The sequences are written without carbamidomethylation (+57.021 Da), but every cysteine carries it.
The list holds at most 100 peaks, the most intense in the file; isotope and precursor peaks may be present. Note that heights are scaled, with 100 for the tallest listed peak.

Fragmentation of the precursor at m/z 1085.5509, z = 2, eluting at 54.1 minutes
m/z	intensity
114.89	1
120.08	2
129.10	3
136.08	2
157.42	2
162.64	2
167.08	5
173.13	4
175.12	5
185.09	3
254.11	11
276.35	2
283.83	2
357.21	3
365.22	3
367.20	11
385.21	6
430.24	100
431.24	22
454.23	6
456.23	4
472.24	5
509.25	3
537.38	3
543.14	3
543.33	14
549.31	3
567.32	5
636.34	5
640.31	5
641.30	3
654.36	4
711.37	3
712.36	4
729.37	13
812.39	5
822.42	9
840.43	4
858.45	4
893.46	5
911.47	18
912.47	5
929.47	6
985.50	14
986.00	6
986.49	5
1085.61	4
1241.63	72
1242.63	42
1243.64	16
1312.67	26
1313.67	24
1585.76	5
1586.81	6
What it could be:
- TVPSSLSWAPSAEQWLPGTR (probable)
Elemental formula: C98H148N26O30 | Cleavages seen: 9 of 19 | Protein match: Tectonin beta-propeller repeat-containing protein 2 (TECPR2, O15040) | Location: 649-668 | Residues the ladder does not order: T1-V2, P3-S4, S7-W8, P10-W15, P17-T19
Peaks accounted for:
167.08: PS-H2O internal
173.13: a2+
175.12: y1+
185.09: PS internal
357.21: a4+
367.20: b4-H2O+
385.21: b4+
430.24: y4+
431.24: y4+ isotope
454.23: b5-H2O+
472.24: b5+
543.33: y5+
567.32: b6-H2O+
654.36: b7-H2O+
712.36: y6-NH3+
840.43: b8-H2O+
858.45: b8+
893.46: y16++
911.47: b9-H2O+
912.47: b9-H2O+ isotope
929.47: b9+
985.50: y18++
986.00: y18++ isotope
1241.63: y11+
1242.63: y11+ isotope
1243.64: y11+ 2nd isotope
1312.67: y12+
1313.67: y12+ isotope
1585.76: y14+

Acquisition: Organism of origin: Homo sapiens. Peptide fragmentation: HCD.